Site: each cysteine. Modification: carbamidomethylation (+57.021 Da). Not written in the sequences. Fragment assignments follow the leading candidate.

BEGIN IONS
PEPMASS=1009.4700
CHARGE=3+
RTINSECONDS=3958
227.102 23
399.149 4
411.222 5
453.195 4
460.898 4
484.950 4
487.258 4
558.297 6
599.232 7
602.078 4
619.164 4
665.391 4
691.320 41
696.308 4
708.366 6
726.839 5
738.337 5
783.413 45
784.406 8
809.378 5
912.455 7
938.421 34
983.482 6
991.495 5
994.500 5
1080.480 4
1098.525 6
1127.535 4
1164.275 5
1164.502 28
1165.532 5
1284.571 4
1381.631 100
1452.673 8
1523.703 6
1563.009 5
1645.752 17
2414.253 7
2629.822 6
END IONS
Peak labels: 227.102: internal-EP, 399.149: internal-PGED, 411.222: internal-PELA, 453.195: internal-EPEP, 487.258: y5, 558.297: y6, 599.232: internal-PGEDAE, 691.320: y14²⁺, 726.839: y15²⁺, 738.337: b7, 783.413: y8, 809.378: b8, 912.455: y9, 938.421: b9, 983.482: y10, 1098.525: y11, 1164.502: b11, 1284.571: y13, 1381.631: y14, 1452.673: y15, 1523.703: y16, 1645.752: b16
ID: IHSAAEEAEPEPELAAPGEDAEPQAGPSAR
Confidence: 90%
Mods: none
Chemical formula: C127H196N36O50
Calculated monoisotopic mass: 3025.3901 Da
Precursor mass error: -0.6 ppm
Cleavages seen: 14 of 29
Protein: Capping protein, Arp2/3 and myosin-I linker protein 2 (CARMIL2, Q6F5E8)
Organism: Homo sapiens
Precursor neutral mass: 3025.388 Da
Order taken from the database: I1-E7, P10-E11, P12-L14, G18-E19, P23-Q24, G26-R30

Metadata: Sampled organism(s): Homo sapiens. Sample conditions: material: cultured cells; medium: RPMI 1640 with 10% fetal calf serum. Tandem mass spectra were obtained by HCD.